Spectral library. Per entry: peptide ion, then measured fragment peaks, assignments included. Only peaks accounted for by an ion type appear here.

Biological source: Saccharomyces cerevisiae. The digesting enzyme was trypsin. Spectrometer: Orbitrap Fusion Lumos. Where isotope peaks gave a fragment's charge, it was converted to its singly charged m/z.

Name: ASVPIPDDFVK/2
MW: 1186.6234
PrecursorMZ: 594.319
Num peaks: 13
183.149 35 internal PI-CO
197.128 3 internal VP
211.144 15 internal PI
240.134 11 b3-H2O
328.114 7 internal PDD
475.181 5 internal PDDF
508.277 5 y4
515.285 3 y9²⁺
574.251 7 internal PDDFV
685.319 4 internal PIPDDF
720.357 100 y6
833.441 4 y7
930.494 62 y8
Conf.: 0.99

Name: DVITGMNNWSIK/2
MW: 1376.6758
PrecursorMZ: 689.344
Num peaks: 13
187.108 40 a2
215.103 35 b2
328.186 11 b3
347.229 13 y3
429.235 6 b4
525.756 5 y9²⁺
533.315 5 y4
647.351 6 y5
761.398 13 y6
892.435 9 y7
949.458 60 y8
1050.506 100 y9
1163.590 17 y10
Conf.: 0.99

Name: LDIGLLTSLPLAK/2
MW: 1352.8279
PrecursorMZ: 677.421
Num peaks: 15
201.124 11 a2
229.118 29 b2
284.196 14 internal IGL
286.140 14 internal DIG
371.230 11 a4
399.225 29 b4
428.288 96 y4
484.314 12 a5
512.311 20 b5
541.369 15 y5
628.403 24 y6
729.452 96 y7
842.536 100 y8
955.622 24 y9
1012.642 88 y10
Conf.: 0.99

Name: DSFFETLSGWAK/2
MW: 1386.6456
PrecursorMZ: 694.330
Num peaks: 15
200.139 15 y2-H2O
201.124 13 y2-NH3
203.066 12 b2
218.150 21 y2
235.108 14 internal SF
277.119 14 internal FE
332.125 44 b3-H2O
461.251 15 y4
548.283 36 y5
661.370 31 y6
762.415 58 y7
873.450 19 y8-H2O
891.458 98 y8
1038.527 100 y9
1185.593 16 y10
Conf.: 0.99

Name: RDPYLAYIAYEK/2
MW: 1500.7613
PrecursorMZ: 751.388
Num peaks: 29
213.087 8 internal DP
258.145 12 y2-H2O
265.118 2 internal YE-CO
272.135 12 b2
276.155 9 y2
293.113 3 internal YE
348.193 2 internal YLA
358.690 4 b6²⁺
439.217 19 y3
496.764 8 b8²⁺
510.256 9 y4
608.309 2 internal PYLAY
623.342 3 y5
645.335 5 b5
716.373 24 b6
786.401 3 y6
851.442 5 a7
857.443 2 y7
879.436 43 b7
964.526 15 a8
992.521 16 b8
1035.564 15 a9
1063.557 36 b9
1198.626 9 a10
1226.623 14 b10
1230.643 7 y10
1327.671 8 a11
1355.663 16 b11
1501.766 100 parent
Conf.: 0.99